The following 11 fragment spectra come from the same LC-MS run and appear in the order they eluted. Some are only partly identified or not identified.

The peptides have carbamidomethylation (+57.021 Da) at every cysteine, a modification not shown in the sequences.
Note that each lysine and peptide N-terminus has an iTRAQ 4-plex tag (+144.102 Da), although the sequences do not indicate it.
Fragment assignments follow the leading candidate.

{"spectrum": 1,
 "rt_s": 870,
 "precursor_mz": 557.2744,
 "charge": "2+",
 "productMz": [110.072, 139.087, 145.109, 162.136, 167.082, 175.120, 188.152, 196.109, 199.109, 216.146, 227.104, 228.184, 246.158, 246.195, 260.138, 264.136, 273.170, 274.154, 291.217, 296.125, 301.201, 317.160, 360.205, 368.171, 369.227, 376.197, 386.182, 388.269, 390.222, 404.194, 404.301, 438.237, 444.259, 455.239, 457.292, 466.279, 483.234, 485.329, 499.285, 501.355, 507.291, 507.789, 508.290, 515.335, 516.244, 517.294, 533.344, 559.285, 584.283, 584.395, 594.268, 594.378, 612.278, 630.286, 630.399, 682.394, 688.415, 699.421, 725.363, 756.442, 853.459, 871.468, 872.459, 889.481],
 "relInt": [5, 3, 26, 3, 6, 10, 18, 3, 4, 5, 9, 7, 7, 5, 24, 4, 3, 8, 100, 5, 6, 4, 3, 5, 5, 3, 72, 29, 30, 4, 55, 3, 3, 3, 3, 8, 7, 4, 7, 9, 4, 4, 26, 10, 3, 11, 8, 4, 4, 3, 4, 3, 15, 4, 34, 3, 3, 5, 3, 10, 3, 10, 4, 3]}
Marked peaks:
mz,ion
145.109,intact tag
199.109,int(PE-CO)
227.104,int(PE)
291.217,y1
317.160,b2
386.182,b3-H3PO4
404.301,y2
483.234,b4-H3PO4
508.290,precursor-H3PO4++
515.335,y3-H2O
533.344,y3
612.278,b5-H3PO4
630.399,y4
699.421,y5-H3PO4
725.363,b6-H3PO4
Top candidate: GDS[Phospho]PELK
Probability correct: 85%
PTMs: phosphorylation on S3; Explained intensity: 54%; Residues whose order the peaks leave open: G1-D2

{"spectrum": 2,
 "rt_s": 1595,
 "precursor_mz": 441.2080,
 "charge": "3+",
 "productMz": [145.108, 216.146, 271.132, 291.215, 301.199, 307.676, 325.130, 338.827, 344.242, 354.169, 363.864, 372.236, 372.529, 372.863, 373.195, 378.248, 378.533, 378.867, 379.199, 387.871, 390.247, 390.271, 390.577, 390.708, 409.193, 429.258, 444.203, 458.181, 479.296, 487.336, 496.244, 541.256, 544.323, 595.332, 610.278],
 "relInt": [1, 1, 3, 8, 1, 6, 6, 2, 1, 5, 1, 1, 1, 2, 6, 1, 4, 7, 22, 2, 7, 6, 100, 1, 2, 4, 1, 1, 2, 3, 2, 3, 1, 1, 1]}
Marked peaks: no ion series assigned
Top candidate: no reliable match

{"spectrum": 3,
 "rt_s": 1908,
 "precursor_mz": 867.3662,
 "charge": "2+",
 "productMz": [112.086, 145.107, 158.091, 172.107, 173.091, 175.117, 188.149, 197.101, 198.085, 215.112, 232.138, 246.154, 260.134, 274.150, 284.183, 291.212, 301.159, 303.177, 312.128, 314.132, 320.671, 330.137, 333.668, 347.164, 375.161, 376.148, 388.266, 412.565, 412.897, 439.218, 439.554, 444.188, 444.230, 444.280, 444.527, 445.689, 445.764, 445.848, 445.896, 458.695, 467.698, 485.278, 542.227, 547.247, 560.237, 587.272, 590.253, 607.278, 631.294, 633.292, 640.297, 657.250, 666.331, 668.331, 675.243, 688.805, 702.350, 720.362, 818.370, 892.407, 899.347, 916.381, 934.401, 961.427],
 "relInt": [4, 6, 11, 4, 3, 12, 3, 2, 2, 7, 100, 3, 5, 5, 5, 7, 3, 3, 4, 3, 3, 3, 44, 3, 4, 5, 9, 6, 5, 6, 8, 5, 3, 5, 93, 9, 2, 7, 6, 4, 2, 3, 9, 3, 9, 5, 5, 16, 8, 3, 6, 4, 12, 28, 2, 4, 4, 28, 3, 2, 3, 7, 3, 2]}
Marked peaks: no ion series assigned
Top candidate: unknown

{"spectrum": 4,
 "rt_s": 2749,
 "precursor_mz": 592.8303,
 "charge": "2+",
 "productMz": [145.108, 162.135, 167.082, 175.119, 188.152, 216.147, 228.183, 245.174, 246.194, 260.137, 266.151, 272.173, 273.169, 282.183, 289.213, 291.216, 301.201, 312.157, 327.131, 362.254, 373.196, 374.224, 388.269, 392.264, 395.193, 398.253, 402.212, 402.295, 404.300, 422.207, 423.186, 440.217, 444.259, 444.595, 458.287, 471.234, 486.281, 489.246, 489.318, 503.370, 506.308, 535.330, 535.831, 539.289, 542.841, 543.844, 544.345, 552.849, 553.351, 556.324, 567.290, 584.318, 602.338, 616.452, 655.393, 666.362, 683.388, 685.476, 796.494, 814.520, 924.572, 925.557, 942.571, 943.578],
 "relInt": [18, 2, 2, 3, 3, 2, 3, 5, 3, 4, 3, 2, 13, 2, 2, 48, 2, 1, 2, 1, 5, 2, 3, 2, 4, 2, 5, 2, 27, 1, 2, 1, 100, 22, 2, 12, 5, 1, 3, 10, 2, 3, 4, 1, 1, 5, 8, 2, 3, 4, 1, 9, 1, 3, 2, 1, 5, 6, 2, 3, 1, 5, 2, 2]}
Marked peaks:
mz,ion
145.108,intact tag
245.174,a1
273.169,b1
291.216,y1
402.212,b2
404.300,y2
471.234,b3-H3PO4
503.370,y3
543.844,precursor-H3PO4++
584.318,precursor-NH3++
616.452,y4
683.388,b5-H3PO4
685.476,y5-H3PO4
814.520,y6-H3PO4
Top candidate: QES[Phospho]IVLK
Probability correct: 95%
PTMs: phosphorylation on S3; Explained intensity: 41%; Residues whose order the peaks leave open: none

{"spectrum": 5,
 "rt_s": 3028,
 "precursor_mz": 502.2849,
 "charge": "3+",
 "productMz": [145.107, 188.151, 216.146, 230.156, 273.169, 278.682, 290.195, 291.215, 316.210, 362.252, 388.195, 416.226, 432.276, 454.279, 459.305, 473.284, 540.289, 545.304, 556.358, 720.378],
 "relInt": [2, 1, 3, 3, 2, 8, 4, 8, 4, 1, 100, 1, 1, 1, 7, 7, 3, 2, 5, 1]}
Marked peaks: no ion series assigned
Top candidate: no peptide assigned

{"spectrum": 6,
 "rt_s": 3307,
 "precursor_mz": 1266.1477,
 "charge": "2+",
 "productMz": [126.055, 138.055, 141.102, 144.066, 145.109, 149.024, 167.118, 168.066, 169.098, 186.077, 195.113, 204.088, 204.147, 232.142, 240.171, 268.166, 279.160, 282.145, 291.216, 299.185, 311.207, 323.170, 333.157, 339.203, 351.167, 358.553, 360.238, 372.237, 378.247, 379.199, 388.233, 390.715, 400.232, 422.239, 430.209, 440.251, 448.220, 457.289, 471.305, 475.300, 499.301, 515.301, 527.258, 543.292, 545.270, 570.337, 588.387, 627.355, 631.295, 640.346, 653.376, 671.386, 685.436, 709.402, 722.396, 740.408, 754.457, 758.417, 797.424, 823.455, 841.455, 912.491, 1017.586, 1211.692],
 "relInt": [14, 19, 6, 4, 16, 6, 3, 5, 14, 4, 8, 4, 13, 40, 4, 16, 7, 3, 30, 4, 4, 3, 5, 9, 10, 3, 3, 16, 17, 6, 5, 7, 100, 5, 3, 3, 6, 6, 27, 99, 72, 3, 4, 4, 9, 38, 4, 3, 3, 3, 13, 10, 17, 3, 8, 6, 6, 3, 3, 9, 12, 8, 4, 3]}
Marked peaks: no ion series assigned
Top candidate: not identified

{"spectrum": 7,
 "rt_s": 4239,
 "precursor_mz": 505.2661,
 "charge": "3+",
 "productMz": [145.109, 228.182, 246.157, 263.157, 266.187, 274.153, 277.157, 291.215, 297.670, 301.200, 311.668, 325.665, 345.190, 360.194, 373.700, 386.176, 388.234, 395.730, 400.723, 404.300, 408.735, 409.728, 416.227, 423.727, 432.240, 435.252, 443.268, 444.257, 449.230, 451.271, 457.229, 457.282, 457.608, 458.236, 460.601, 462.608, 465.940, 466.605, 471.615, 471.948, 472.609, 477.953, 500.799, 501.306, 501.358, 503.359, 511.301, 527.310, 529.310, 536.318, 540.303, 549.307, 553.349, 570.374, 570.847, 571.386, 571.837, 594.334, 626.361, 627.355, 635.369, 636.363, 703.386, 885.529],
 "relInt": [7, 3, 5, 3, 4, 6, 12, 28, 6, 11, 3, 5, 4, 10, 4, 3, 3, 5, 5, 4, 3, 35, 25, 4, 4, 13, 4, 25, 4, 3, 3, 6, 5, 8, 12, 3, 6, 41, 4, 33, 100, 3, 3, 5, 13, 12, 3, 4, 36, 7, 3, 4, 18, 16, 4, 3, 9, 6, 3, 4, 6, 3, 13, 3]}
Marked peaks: no ion series assigned
Top candidate: unassigned

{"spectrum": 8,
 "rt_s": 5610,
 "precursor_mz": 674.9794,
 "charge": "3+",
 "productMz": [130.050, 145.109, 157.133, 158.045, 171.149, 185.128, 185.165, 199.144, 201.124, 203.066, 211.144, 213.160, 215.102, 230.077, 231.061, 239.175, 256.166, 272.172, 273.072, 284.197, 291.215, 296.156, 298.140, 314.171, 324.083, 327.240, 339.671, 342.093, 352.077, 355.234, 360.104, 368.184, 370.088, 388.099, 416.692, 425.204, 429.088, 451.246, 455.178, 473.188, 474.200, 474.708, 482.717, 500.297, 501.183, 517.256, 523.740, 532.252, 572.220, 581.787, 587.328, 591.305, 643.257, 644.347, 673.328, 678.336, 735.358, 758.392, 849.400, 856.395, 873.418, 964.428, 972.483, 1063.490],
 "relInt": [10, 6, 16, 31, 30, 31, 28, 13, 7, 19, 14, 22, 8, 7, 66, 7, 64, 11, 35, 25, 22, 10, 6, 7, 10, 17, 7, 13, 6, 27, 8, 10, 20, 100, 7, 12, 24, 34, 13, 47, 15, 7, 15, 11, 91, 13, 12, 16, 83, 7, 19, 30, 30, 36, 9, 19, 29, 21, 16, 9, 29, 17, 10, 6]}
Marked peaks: no ion series assigned
Top candidate: not identified

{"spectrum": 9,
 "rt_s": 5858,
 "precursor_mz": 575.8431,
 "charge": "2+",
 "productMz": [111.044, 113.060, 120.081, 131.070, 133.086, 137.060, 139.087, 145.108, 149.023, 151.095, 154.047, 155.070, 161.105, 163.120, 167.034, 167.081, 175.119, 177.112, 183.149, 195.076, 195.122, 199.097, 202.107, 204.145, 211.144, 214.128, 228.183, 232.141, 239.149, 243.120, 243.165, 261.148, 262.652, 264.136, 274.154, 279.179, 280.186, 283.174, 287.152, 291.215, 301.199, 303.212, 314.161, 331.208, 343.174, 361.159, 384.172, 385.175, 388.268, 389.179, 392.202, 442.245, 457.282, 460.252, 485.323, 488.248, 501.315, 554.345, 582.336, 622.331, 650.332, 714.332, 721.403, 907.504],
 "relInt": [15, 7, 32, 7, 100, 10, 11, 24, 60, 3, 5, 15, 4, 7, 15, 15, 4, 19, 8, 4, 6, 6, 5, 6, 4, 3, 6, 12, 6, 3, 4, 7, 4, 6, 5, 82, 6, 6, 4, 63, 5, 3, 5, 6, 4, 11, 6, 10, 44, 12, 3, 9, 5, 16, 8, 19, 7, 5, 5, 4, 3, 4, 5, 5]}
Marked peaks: no ion series assigned
Top candidate: none found

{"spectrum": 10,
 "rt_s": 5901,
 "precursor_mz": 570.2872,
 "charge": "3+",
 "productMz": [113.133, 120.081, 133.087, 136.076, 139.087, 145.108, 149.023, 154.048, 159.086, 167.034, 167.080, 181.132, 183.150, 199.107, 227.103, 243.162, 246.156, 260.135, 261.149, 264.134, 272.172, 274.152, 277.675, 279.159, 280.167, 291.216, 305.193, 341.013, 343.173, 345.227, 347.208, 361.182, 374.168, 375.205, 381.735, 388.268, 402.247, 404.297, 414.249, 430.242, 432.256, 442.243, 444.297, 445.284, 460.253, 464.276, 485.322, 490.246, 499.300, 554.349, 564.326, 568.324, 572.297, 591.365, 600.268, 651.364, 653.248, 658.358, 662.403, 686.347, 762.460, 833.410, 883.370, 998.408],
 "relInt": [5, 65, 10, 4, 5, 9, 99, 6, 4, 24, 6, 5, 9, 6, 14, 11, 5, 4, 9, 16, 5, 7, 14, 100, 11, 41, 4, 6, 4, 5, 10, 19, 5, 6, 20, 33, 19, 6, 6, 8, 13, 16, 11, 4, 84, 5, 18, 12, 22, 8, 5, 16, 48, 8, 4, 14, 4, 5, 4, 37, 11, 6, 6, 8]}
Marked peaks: no ion series assigned
Top candidate: unidentified

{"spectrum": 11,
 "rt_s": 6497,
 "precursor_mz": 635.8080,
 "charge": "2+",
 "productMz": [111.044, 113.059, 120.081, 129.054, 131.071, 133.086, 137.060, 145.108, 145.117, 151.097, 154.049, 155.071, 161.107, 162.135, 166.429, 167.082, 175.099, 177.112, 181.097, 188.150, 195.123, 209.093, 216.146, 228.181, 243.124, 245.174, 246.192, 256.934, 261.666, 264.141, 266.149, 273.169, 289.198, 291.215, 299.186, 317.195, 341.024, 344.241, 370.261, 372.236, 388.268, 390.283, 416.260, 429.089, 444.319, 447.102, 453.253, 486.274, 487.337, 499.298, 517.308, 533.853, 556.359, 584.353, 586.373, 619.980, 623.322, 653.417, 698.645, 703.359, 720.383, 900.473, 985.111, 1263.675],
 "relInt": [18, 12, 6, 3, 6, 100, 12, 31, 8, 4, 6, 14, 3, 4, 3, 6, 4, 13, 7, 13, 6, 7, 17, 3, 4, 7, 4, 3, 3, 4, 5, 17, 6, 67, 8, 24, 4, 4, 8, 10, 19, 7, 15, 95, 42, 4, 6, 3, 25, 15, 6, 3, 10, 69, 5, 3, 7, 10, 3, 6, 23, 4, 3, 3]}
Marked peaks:
mz,ion
120.081,immonium F
145.108,intact tag
245.174,a1
273.169,b1
453.253,b3-H3PO4
623.322,y5
703.359,y6-NH3
720.383,y6
900.473,y8-H3PO4
Top candidate: QPT[Phospho]PPFFGR
Probability correct: 20%
Other contenders: QVS[Phospho]LFT[Phospho]K, probability 10%
The evidence is split between these peptides.

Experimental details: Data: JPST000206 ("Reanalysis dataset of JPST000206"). Organism(s): Homo sapiens. Quantitative phosphoproteomics comparing a metastatic clone of the colorectal cancer cell line HCT116 with its non-metastatic parent clone. enzyme=trypsin. The data come from LTQ Orbitrap Velos.